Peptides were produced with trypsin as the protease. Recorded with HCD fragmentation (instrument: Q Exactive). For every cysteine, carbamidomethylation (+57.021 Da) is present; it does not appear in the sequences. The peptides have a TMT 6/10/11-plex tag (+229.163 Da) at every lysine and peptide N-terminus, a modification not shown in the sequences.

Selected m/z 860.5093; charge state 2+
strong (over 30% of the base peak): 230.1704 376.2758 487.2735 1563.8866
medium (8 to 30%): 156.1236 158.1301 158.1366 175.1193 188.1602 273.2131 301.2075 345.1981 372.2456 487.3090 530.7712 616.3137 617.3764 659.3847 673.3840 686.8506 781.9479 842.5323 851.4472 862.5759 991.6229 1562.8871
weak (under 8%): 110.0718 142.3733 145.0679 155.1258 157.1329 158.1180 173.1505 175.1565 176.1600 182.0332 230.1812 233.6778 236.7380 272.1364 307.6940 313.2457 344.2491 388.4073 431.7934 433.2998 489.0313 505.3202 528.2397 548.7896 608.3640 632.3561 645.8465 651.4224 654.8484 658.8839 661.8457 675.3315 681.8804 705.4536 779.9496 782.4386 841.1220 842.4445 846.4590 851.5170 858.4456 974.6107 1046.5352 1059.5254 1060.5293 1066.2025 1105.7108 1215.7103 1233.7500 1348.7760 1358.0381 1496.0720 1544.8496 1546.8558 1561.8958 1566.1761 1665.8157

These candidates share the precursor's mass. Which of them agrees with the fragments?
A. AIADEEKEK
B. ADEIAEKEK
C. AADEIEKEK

C
Matches among the b and y ions: 8 for A, 8 for B and 14 for C.

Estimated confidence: 0.99
Identified fragments: 230.17 cleaved tag, 273.21 a1, 301.21 b1, 344.25 a2, 372.25 b2, 376.28 y1, 487.27 b3, 487.31 y2-H2O, 505.32 y2, 608.36 b7²⁺, 616.31 b4, 617.38 y6²⁺, 851.52 precursor-H2O²⁺, 858.45 b6, 862.58 y3, 974.61 y4-NH3, 991.62 y4, 1215.71 b7, 1233.75 y6, 1348.78 y7